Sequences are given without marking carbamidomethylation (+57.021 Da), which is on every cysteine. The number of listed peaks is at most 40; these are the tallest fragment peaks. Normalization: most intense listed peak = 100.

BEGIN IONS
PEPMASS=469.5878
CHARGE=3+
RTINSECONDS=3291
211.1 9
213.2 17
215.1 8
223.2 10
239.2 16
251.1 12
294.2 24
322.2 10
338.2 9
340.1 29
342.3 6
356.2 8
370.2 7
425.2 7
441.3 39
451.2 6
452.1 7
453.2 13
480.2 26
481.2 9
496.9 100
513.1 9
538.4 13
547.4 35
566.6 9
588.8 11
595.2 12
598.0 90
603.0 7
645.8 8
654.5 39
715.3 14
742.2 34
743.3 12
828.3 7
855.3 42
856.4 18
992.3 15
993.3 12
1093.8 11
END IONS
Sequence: VITTHLFDWFK
Confidence: confident
Not ruled out: none found
Formula: C70H99N15O16
Precursor error: +1.5 ppm
Bond coverage: 9 of 10
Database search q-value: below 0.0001
Source protein: Putative transport protein YubA (yubA, O32086)
Residues: 359-369
Order not shown by the fragments: F10-K11
Labelled peaks:
213.2 b2
294.2 y2
480.2 y3
481.2 y3+i
496.9 y7²⁺
538.4 y8-H2O²⁺
547.4 y8²⁺
588.8 y9-H2O²⁺
595.2 y4
598.0 y9²⁺
654.5 y10²⁺
742.2 y5
743.3 y5+i
855.3 y6
856.4 y6+i
992.3 y7
993.3 y7+i

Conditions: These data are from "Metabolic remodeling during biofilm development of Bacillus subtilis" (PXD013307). The sample is from Bacillus subtilis subsp. subtilis NCIB 3610 = ATCC 6051 = DSM 10. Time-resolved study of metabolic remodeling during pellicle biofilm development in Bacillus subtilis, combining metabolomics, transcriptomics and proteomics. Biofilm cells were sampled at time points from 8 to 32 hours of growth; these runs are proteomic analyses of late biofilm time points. The sample: strain: NCIB 3610; material: pellicle biofilm cells; time: 28 h. Enzyme used for proteolysis: trypsin. MS2 fragmentation method: HCD. Expect fragment mass errors of up to 0.5 m/z.